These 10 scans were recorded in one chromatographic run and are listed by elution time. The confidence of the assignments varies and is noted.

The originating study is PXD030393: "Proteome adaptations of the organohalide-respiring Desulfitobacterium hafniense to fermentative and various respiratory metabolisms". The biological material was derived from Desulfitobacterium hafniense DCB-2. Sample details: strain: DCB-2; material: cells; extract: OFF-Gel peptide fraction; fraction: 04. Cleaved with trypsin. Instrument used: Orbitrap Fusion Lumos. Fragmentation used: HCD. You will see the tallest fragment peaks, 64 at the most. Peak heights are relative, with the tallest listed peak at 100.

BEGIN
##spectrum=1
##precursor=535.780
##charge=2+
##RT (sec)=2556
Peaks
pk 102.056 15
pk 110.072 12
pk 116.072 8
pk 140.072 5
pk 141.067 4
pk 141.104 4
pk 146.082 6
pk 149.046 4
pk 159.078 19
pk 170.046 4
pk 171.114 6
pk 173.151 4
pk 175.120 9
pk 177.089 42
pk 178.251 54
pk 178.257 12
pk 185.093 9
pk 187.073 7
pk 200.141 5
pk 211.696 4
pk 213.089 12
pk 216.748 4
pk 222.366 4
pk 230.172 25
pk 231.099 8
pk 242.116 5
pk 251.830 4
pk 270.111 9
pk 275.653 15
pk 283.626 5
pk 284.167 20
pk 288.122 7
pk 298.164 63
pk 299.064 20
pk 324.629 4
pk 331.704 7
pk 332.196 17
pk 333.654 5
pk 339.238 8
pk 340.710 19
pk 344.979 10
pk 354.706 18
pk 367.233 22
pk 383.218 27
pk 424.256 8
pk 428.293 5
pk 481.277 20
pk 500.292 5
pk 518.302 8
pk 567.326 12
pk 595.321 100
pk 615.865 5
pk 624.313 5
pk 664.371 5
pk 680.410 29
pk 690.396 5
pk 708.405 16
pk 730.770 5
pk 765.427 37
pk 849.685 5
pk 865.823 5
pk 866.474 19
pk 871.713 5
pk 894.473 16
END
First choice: (+229.16)-HGGNLGETG - secure
Assigned peaks: 177.089 y2 +TG; 367.233 b1 +(+229.16)-H; 424.256 b2 +G; 481.277 b3 +G; 595.321 b4 +N; 298.164 b4²⁺; 708.405 b5 +L; 354.706 b5²⁺; 765.427 b6 +G; 383.218 b6²⁺; 894.473 b7 +E; 159.078 y2-H2O; 288.122 y3-H2O; 690.396 b5-H2O; 339.238 a1; 567.326 a4; 680.410 a5; 866.474 a7; 171.114 internal LG; 187.073 internal GE; 213.089 internal ET-H2O; 231.099 internal ET; 102.056 immonium E; 110.072 immonium H; 230.172 cleaved tag

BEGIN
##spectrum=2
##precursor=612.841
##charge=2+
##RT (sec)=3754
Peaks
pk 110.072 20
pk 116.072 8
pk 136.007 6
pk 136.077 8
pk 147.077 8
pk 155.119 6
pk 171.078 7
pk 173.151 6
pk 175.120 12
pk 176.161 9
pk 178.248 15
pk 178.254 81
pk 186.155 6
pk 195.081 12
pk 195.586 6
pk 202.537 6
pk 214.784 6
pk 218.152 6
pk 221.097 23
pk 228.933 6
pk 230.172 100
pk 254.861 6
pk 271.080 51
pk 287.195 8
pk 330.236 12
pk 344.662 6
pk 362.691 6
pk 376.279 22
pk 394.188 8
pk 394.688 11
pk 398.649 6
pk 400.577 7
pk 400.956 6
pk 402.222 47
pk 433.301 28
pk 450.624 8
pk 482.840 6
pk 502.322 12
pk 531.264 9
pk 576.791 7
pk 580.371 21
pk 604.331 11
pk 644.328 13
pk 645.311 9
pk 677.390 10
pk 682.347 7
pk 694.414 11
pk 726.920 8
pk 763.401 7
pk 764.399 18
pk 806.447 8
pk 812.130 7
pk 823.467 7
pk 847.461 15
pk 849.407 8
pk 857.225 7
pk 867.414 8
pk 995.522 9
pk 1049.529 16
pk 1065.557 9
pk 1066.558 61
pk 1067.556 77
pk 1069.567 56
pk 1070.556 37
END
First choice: (+229.16)-GDQ(+0.98)NFGK(+229.16) - secure
Assigned peaks: 376.279 y1 +K(+229.16); 433.301 y2 +G; 580.371 y3 +F; 694.414 y4 +N; 823.467 y5 +Q(+0.98); 287.195 b1 +(+229.16)-G; 402.222 b2 +D; 531.264 b3 +Q(+0.98); 645.311 b4 +N; 849.407 b6 +FG; 677.390 y4-NH3; 604.331 parent-NH3²⁺; 230.172 cleaved tag

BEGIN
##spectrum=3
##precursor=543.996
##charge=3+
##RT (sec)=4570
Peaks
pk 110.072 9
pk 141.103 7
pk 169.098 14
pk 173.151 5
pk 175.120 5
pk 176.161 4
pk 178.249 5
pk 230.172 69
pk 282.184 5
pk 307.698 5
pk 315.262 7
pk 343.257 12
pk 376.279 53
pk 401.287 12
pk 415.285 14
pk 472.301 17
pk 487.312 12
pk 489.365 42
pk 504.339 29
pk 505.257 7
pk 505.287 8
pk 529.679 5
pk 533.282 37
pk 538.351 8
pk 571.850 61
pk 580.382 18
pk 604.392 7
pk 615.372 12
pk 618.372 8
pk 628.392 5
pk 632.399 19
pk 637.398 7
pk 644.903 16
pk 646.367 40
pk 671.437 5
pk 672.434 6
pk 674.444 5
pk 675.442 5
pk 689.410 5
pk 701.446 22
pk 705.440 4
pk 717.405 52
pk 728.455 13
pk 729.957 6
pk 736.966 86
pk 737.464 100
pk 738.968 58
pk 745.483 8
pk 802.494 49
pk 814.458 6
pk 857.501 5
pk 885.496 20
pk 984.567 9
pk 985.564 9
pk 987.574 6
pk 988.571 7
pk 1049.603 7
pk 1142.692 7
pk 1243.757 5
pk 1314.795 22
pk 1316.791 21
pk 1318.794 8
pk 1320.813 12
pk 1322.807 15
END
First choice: (+229.16)-SSEIAPALQQK(+229.16) - secure
Assigned peaks: 376.279 y1 +K(+229.16); 504.339 y2 +Q; 632.399 y3 +Q; 745.483 y4 +L; 533.282 b3 +(+229.16)-SSE; 646.367 b4 +I; 717.405 b5 +A; 814.458 b6 +P; 885.496 b7 +A; 487.312 y2-NH3; 615.372 y3-NH3; 728.455 y4-NH3; 505.287 a3; 618.372 a4; 689.410 a5; 857.501 a7; 282.184 internal IAP; 230.172 cleaved tag

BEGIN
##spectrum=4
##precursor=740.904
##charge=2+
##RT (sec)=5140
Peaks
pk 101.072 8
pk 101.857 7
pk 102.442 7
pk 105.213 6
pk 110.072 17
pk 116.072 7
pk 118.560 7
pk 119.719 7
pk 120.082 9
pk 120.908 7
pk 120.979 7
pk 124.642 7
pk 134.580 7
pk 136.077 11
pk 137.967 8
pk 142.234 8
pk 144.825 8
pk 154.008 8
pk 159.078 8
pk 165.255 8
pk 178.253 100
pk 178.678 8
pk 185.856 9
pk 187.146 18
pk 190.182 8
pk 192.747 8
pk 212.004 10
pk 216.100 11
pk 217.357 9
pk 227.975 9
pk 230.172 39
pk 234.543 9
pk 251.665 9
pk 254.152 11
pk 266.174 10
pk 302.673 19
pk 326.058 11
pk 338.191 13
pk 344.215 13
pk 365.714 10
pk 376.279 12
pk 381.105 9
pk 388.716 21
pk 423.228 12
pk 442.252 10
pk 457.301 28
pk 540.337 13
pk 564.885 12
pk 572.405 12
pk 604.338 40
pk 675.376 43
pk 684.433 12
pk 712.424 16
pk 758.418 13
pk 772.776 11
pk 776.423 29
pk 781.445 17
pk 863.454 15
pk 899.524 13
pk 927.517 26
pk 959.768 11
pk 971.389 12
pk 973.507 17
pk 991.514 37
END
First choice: (+229.16)-NLM(+15.99)ATSQIGTLS - secure
Assigned peaks: 344.215 b1 +(+229.16)-N; 457.301 b2 +L; 604.338 b3 +M(+15.99); 675.376 b4 +A; 776.423 b5 +T; 863.454 b6 +S; 991.514 b7 +Q; 540.337 b3-CH4SO; 712.424 b5-CH4SO; 758.418 b5-H2O; 927.517 b7-CH4SO; 973.507 b7-H2O; 101.072 immonium Q; 230.172 cleaved tag

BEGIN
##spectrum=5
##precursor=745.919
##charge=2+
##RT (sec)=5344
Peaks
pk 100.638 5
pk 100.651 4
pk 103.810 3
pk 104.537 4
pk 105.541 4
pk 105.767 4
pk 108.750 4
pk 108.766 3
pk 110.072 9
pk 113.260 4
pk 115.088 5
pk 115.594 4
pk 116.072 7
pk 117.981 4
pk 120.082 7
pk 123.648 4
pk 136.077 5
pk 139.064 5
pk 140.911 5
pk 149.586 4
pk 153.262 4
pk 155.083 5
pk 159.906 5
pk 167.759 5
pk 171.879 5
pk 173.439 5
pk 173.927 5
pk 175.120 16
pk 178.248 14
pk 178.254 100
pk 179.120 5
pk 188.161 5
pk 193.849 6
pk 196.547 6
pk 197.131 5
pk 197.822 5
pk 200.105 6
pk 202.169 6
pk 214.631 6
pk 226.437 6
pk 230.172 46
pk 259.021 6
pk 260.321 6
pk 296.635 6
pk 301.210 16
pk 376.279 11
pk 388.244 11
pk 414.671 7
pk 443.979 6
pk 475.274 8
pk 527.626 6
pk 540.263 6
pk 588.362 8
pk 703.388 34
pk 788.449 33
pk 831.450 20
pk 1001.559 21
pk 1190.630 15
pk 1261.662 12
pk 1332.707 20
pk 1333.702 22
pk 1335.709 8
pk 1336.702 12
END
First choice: (+229.16)-ASSLDQIGPFAR - secure
Assigned peaks: 175.120 y1 +R; 788.449 y7; 1190.630 y11; 301.210 b1 +(+229.16)-A; 388.244 b2 +S; 475.274 b3 +S; 588.362 b4 +L; 703.388 b5 +D; 831.450 b6 +Q; 1001.559 b8 +IG; 120.082 immonium F; 230.172 cleaved tag

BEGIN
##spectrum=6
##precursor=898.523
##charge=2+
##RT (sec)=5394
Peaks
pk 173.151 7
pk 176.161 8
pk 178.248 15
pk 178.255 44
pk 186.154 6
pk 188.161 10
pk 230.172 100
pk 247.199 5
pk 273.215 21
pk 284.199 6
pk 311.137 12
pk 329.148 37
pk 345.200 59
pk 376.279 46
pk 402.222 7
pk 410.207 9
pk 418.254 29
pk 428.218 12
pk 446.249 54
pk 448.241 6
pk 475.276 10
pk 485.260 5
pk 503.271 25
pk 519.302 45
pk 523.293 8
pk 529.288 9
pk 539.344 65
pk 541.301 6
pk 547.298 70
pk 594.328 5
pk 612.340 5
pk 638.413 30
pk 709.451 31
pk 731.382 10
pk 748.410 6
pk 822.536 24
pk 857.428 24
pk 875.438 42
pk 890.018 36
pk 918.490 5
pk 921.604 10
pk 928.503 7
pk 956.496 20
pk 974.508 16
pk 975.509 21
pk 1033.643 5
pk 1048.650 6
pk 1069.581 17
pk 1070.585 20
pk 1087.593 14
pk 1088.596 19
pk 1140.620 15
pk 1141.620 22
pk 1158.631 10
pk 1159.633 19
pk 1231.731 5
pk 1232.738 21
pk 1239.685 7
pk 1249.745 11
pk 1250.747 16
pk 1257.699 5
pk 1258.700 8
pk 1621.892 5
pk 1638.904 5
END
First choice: (+229.16)-DTTP(+15.99)SQVLAVYK(+229.16) - outside chance
Assigned peaks: 376.279 y1 +K(+229.16); 539.344 y2 +Y; 638.413 y3 +V; 709.451 y4 +A; 822.536 y5 +L; 921.604 y6 +V; 1249.745 y9 +P(+15.99)SQ; 345.200 b1 +(+229.16)-D; 446.249 b2 +T; 547.298 b3 +T; 875.438 b6 +P(+15.99)SQ; 974.508 b7 +V; 1087.593 b8 +L; 1158.631 b9 +A; 1257.699 b10 +V; 1231.731 y9-H2O; 529.288 b3-H2O; 857.428 b6-H2O; 956.496 b7-H2O; 1069.581 b8-H2O; 1140.620 b9-H2O; 1239.685 b10-H2O; 418.254 a2; 519.302 a3; 284.199 internal VLA; 311.137 internal P(+15.99)SQ-H2O; 329.148 internal P(+15.99)SQ; 428.218 internal P(+15.99)SQV; 541.301 internal P(+15.99)SQVL; 612.340 internal P(+15.99)SQVLA; 230.172 cleaved tag; 1070.585 b8-H2O 13C; 1088.596 b8 13C; 1250.747 y9 13C

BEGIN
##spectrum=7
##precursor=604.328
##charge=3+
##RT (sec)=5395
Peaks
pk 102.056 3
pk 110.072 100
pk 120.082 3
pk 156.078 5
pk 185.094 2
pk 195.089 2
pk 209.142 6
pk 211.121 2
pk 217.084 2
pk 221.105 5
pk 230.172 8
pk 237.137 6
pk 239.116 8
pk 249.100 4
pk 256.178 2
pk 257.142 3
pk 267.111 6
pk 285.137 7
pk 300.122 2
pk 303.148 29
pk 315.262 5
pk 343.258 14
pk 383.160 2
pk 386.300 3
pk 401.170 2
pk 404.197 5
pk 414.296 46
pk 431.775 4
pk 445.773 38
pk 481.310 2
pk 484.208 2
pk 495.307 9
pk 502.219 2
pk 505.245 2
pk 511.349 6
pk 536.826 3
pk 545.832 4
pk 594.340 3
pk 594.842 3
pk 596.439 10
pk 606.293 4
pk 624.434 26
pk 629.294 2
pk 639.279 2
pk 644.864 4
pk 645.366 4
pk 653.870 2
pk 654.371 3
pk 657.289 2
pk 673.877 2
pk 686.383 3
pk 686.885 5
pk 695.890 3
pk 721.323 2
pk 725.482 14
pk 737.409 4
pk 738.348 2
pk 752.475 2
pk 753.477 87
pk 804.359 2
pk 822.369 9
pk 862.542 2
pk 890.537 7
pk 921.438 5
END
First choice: (+229.16)-LAPLEHVTDTTTHF - secure
Assigned peaks: 303.148 y2 +HF; 404.197 y3 +T; 505.245 y4 +T; 606.293 y5 +T; 721.323 y6 +D; 822.369 y7 +T; 921.438 y8 +V; 343.258 b1 +(+229.16)-L; 414.296 b2 +A; 511.349 b3 +P; 624.434 b4 +L; 753.477 b5 +E; 890.537 b6 +H; 445.773 b6²⁺; 495.307 b7²⁺ +V; 545.832 b8²⁺ +T; 653.870 b10²⁺ +DT; 285.137 y2-H2O; 804.359 y7-H2O; 536.826 b8-H2O²⁺; 594.340 b9-H2O²⁺; 644.864 b10-H2O²⁺; 315.262 a1; 386.300 a2; 596.439 a4; 725.482 a5; 862.542 a6; 209.142 internal HV-CO; 211.121 internal TH-CO; 217.084 internal TD; 221.105 internal TH-H2O; 237.137 internal HV; 239.116 internal TH; 249.100 internal EH-H2O; 267.111 internal EH; 102.056 immonium E; 110.072 immonium H; 120.082 immonium F; 230.172 cleaved tag; 594.842 b9-H2O²⁺ 13C; 645.366 b10-H2O²⁺ 13C; 654.371 b10²⁺ 13C

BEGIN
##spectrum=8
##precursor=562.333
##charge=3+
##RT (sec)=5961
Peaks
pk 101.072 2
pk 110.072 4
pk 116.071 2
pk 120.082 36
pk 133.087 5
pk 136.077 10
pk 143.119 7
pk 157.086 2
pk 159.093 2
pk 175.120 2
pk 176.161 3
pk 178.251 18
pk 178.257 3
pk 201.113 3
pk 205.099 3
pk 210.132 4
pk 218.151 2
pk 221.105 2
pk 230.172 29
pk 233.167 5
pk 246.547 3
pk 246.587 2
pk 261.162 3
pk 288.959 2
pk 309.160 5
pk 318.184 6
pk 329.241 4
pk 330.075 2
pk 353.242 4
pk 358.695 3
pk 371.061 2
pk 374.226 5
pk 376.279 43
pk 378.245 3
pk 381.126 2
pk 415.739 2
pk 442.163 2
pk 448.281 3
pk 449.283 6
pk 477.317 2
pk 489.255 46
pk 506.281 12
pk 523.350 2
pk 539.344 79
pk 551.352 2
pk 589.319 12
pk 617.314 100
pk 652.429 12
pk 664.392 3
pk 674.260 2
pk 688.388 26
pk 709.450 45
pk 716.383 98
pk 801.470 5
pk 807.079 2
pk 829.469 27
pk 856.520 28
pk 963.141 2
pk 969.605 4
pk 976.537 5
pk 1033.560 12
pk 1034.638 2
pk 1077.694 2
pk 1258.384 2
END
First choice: (+229.16)-SGDQVIFGIYK(+229.16) - secure
Assigned peaks: 376.279 y1 +K(+229.16); 539.344 y2 +Y; 652.429 y3 +I; 709.450 y4 +G; 856.520 y5 +F; 969.605 y6 +I; 374.226 b2 +(+229.16)-SG; 489.255 b3 +D; 617.314 b4 +Q; 716.383 b5 +V; 829.469 b6 +I; 976.537 b7 +F; 1033.560 b8 +G; 589.319 a4; 688.388 a5; 801.470 a6; 205.099 internal FG; 233.167 internal IF-CO; 261.162 internal IF; 318.184 internal IFG; 101.072 immonium Q; 120.082 immonium F; 136.077 immonium Y; 230.172 cleaved tag

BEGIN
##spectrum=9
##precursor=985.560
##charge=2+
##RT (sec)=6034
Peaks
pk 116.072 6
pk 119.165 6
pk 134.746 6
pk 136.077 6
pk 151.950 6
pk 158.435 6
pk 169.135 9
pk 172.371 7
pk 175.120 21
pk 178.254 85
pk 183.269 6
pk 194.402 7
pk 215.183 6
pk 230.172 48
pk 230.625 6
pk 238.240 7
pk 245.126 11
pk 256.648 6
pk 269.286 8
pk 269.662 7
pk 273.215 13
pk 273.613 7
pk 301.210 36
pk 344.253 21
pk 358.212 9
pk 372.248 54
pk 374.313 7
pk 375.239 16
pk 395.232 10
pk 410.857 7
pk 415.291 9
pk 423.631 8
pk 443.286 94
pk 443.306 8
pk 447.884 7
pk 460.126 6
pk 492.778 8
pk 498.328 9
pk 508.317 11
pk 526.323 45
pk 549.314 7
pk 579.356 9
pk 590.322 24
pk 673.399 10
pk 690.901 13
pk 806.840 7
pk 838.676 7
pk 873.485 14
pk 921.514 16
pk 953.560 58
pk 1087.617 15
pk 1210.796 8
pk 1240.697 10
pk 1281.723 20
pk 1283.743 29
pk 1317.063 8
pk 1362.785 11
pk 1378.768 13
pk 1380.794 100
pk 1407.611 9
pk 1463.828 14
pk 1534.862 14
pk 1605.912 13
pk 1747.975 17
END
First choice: (+229.16)-AAAM(+15.99)PPVTIAAGLGELSR - secure
Assigned peaks: 175.120 y1 +R; 375.239 y3 +LS; 873.485 y9; 1087.617 y11 +TI; 1283.743 y13 +PV; 1380.794 y14 +P; 690.901 y14²⁺; 301.210 b1 +(+229.16)-A; 372.248 b2 +A; 443.286 b3 +A; 590.322 b4 +M(+15.99); 245.126 y2-NH3; 358.212 y3-NH3; 1362.785 y14-H2O; 1463.828 y15-CH4SO; 1534.862 y16-CH4SO; 1605.912 y17-CH4SO; 526.323 b4-CH4SO; 273.215 a1; 344.253 a2; 415.291 a3; 953.560 parent-CH4SO²⁺; 395.232 internal PPVT; 508.317 internal PPVTI; 579.356 internal PPVTIA; 230.172 cleaved tag

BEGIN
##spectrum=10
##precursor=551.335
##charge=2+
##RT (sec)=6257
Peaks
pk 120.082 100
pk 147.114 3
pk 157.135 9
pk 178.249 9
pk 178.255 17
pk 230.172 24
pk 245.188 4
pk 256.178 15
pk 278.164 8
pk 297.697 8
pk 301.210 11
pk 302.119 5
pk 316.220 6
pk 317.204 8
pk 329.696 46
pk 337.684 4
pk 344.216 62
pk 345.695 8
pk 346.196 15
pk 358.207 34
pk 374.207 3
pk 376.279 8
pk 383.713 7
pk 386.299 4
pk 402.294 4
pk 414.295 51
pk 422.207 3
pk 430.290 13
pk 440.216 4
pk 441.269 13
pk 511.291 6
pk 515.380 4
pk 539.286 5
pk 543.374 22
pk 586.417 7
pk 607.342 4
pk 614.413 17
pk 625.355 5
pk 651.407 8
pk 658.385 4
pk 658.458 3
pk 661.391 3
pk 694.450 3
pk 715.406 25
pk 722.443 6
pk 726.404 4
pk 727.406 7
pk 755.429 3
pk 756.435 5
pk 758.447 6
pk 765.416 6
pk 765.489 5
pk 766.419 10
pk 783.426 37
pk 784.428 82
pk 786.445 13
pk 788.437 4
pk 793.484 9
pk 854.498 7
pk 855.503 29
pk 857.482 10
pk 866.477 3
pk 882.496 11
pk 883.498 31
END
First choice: (+229.16)-ALPM(+15.99)GAALL - favoured
Assigned peaks: 245.188 y2 +LL; 301.210 b1 +(+229.16)-A; 414.295 b2 +L; 658.385 b4 +PM(+15.99); 715.406 b5 +G; 786.445 b6 +A; 857.482 b7 +A; 651.407 b5-CH4SO; 722.443 b6-CH4SO; 793.484 b7-CH4SO; 386.299 a2; 758.447 a6; 230.172 cleaved tag